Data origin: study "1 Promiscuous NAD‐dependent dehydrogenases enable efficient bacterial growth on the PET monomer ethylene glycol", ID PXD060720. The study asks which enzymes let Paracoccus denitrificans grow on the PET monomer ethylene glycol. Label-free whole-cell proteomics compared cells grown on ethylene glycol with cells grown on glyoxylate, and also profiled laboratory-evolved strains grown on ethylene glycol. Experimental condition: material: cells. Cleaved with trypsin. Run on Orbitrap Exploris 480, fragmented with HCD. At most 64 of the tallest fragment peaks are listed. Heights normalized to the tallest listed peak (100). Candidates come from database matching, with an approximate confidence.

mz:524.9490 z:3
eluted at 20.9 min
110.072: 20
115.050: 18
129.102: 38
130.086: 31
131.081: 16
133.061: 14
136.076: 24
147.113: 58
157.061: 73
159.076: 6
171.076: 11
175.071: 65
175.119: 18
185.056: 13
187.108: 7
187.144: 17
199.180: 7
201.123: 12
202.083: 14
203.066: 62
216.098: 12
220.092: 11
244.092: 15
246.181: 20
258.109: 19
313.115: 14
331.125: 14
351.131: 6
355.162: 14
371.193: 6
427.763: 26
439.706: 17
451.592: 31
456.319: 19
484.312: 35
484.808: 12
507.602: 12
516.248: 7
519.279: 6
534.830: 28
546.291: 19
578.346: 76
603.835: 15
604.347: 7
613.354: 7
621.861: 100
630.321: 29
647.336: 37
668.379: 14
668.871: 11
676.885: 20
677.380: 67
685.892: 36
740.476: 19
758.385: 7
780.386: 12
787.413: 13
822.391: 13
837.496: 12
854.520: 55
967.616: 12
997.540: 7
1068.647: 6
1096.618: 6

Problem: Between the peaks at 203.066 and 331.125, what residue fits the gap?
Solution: Subtraction gives 128.059, which matches the residue mass of glutamine (Q) (128.059).

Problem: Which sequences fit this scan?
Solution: SN[Deamidated]QSSTINQRPLVK
Certainty: 98%
Next best: none close

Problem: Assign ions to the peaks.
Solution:
* 621.86 = y11++
* 578.35 = y10++
* 677.38 = y12-NH3++
* 175.07 = a2
* 203.07 = b2
* 147.11 = y1
* 854.52 = y7
* 129.10 = y1-H2O
* 685.89 = y12++
* 130.09 = y1-NH3
* 534.83 = y9++
* 427.76 = y7++
* 676.89 = y12-H2O++
* 246.18 = y2
* 740.48 = y6
* 456.32 = y4
* 244.09 = internal N[Deamidated]Q
* 313.12 = b3-H2O
* 331.13 = b3
* 185.06 = b2-H2O
* 216.10 = internal QS
* 837.50 = y7-NH3
* 613.35 = y11-NH3++
* 1068.65 = y9
* 519.28 = p-NH3+++

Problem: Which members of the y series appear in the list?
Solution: y1, y2, y4, y6, y7, y9, y10, y11 and y12.

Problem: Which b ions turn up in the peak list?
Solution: b2 and b3.